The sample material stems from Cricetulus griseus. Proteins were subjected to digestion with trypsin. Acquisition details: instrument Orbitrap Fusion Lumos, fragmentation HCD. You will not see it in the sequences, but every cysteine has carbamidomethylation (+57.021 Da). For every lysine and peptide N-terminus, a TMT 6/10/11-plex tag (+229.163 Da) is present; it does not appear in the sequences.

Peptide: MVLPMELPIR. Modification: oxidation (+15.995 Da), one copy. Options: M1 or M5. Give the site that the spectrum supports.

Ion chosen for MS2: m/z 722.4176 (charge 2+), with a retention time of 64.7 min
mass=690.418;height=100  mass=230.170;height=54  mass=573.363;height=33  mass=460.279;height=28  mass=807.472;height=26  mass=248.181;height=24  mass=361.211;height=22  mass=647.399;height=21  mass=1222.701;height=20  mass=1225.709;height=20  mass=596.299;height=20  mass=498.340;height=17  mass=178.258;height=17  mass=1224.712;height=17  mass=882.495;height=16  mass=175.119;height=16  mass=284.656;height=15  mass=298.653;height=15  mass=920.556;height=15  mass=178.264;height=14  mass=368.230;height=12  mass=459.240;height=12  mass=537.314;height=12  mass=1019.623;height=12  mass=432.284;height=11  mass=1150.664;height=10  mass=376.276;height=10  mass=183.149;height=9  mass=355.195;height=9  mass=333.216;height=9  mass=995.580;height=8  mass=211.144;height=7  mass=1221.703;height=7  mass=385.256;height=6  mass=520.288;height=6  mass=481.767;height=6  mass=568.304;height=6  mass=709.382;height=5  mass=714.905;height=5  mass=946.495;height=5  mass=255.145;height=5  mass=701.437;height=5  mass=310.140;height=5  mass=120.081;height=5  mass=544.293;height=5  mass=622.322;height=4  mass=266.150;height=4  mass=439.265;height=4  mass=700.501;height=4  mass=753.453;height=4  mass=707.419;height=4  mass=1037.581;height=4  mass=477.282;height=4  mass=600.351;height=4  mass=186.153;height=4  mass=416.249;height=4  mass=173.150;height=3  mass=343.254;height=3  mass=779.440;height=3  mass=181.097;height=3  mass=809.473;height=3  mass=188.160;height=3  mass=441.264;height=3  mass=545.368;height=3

b1+ at 361.211, b2+ at 460.279 and b3+ at 573.363 can be matched with the modification on M5, but not with it on M1. Site assignment: M5 (MVLPM(+15.99)ELPIR).

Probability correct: 99%
Peak assignments:
- 175.119: y1+
- 385.256: y3+
- 498.340: y4+
- 361.211: b1+
- 460.279: b2+
- 573.363: b3+
- 946.495: b6+
- 368.230: y3-NH3+
- 807.472: y7-CH4SO+
- 920.556: y8-CH4SO+
- 1019.623: y9-CH4SO+
- 753.453: b5-CH4SO+
- 882.495: b6-CH4SO+
- 995.580: b7-CH4SO+
- 333.216: a1+
- 432.284: a2+
- 545.368: a3+
- 690.418: p-CH4SO++
- 230.170: cleaved tag